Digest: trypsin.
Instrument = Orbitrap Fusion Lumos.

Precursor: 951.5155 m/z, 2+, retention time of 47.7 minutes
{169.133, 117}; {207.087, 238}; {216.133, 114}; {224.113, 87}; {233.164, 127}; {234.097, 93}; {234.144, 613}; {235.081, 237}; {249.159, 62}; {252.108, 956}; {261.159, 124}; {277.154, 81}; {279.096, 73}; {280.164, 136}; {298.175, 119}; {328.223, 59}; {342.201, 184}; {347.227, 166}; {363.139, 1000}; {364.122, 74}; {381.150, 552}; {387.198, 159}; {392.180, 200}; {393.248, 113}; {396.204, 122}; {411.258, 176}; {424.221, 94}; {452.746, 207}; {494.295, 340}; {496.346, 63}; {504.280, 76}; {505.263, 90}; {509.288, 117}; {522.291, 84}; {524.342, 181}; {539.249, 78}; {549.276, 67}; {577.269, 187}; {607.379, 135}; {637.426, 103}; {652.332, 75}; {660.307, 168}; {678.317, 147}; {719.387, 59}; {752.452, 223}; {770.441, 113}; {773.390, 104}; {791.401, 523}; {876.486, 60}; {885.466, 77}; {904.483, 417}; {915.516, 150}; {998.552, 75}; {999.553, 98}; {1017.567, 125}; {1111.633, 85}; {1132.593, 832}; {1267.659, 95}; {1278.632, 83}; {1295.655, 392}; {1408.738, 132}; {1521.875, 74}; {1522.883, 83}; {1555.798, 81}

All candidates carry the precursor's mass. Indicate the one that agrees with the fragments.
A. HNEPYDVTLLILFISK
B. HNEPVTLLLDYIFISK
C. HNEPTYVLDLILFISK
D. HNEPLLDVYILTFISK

Answer B: HNEPVTLLLDYIFISK. How many b and y ions does each candidate match? 11 for A, 22 for B, 10 for C and 8 for D.

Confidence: 99%
Fragment ions:
234.144	y2 +SK
347.227	y3 +I
494.295	y4 +F
607.379	y5 +I
770.441	y6 +Y
885.466	y7 +D
998.552	y8 +L
1111.633	y9 +L
1521.875	y13
252.108	b2 +HN
381.150	b3 +E
577.269	b5 +PV
678.317	b6 +T
791.401	b7 +L
904.483	b8 +L
452.746	b8++
1017.567	b9 +L
509.288	b9++
1132.593	b10 +D
1295.655	b11 +Y
1408.738	b12 +I
1555.798	b13 +F
216.133	y2-H2O
234.097	b2-H2O
235.081	b2-NH3
363.139	b3-H2O
364.122	b3-NH3
660.307	b6-H2O
773.390	b7-H2O
999.553	b9-H2O
1278.632	b11-NH3
224.113	a2
549.276	a5
876.486	a8
1267.659	a11
233.164	internal-IF-CO
249.159	internal-YI-CO
261.159	internal-IF
277.154	internal-YI
279.096	internal-DY
280.164	internal-PVT-H2O
298.175	internal-PVT
328.223	internal-TLL
342.201	internal-LLD
392.180	internal-LDY
411.258	internal-PVTL
424.221	internal-YIF
505.263	internal-LLDY
524.342	internal-PVTLL
539.249	internal-DYIF
637.426	internal-PVTLLL
1522.883	y13 isotope